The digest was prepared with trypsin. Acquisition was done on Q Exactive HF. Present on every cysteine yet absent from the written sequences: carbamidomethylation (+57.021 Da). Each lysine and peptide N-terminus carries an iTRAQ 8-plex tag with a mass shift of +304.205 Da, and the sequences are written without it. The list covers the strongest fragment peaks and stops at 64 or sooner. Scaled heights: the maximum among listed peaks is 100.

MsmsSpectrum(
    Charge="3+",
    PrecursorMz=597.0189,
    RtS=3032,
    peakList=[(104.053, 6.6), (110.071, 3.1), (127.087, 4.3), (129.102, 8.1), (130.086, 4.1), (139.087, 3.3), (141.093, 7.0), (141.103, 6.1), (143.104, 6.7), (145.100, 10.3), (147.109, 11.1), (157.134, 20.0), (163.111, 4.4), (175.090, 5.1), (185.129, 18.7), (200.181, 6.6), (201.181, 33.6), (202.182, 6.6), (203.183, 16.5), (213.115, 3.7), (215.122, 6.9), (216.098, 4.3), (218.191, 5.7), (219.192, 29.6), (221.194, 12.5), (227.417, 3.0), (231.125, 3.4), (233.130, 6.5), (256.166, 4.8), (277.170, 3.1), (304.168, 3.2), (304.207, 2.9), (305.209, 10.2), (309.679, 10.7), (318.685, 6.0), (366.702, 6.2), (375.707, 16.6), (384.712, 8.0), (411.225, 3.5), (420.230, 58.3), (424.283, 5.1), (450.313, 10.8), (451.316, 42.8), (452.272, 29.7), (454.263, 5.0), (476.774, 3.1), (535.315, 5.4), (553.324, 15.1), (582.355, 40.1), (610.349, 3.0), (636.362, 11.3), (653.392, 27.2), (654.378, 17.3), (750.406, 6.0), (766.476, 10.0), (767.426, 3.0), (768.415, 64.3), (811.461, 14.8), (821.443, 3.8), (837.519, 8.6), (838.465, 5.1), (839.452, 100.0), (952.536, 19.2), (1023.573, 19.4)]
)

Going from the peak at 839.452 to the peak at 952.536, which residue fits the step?
A residue mass of 113.084, that of leucine or isoleucine (L/I), matches the observed gap of 113.084.

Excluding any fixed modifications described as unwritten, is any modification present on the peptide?
Negative.

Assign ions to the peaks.
| m/z | ion |
|---|---|
| 451.316 | y1 +K |
| 582.355 | y2 +M |
| 653.392 | y3 +A |
| 766.476 | y4 +L |
| 837.519 | y5 +A |
| 553.324 | b2 +FT |
| 654.378 | b3 +T |
| 768.415 | b4 +N |
| 839.452 | b5 +A |
| 952.536 | b6 +I |
| 1023.573 | b7 +A |
| 318.685 | y3-NH3²⁺ |
| 610.349 | y9-NH3²⁺ |
| 535.315 | b2-H2O |
| 636.362 | b3-H2O |
| 750.406 | b4-H2O |
| 821.443 | b5-H2O |
| 424.283 | a1 |
| 811.461 | a5 |
| 157.134 | int AI-CO |
| 185.129 | int AI |
| 216.098 | int TN |
| 256.166 | int AIA |
| 104.053 | immonium M |
| 305.209 | tag ion |

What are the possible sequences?
FTTNAIALAMK - 0.99

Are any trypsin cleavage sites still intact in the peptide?
None.

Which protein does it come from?
Proteasome endopeptidase complex (A0A8C2SCF9), residues 507 to 517 (not unique: other genes encoding it, 1).